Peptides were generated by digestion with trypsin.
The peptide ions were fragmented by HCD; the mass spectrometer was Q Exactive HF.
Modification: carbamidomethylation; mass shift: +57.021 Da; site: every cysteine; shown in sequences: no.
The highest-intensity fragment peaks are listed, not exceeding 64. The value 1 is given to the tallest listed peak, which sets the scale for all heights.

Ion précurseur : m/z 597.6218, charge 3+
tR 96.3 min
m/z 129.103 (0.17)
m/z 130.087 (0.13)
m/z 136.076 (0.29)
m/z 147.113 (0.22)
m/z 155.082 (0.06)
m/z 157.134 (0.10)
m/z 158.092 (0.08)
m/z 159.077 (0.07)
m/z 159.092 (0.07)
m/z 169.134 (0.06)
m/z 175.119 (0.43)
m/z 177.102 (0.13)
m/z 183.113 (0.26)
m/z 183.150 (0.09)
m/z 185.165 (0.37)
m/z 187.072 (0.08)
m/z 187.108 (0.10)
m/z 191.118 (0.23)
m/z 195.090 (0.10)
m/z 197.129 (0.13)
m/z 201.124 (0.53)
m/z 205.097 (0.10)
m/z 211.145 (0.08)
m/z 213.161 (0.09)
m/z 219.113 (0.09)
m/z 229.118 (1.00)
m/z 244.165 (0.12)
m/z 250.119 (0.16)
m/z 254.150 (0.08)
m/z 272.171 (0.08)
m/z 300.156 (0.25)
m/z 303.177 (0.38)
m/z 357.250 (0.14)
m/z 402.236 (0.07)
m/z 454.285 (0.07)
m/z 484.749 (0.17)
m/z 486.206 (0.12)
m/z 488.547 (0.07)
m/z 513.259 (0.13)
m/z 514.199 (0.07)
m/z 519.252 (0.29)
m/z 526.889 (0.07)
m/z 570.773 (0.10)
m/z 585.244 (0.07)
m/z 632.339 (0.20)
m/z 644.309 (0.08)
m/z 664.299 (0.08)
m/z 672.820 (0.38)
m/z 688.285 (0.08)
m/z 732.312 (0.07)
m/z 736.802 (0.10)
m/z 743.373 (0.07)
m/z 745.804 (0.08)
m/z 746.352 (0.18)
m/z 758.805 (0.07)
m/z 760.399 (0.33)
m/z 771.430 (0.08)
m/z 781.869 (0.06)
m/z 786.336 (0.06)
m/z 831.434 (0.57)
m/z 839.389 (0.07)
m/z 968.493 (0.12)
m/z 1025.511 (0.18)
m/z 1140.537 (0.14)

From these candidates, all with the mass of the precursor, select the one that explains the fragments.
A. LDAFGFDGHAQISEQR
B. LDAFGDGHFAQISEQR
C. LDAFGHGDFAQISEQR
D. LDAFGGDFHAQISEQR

Option A.

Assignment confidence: very high, 99%
What each peak is: b2+ (229.118), y7+ (831.434), a2+ (201.124), y1+ (175.119), y12++ (672.820), y2+ (303.177), y6+ (760.399), y4+ (519.252), b3+ (300.156), internal AF-CO (191.118), y5+ (632.339), y9+ (1025.511), y13++ (746.352), y8++ (484.749), y10+ (1140.537), y9++ (513.259), internal FG-CO (177.102), y8+ (968.493), y10++ (570.773), internal GH (195.090), internal FG (205.097), internal AF (219.113), y12-NH3++ (664.299), internal DA (187.072), y1-NH3+ (158.092), y11++ (644.309), y15++ (839.389), internal DA-CO (159.077), y6-NH3+ (743.373), y14++ (781.869)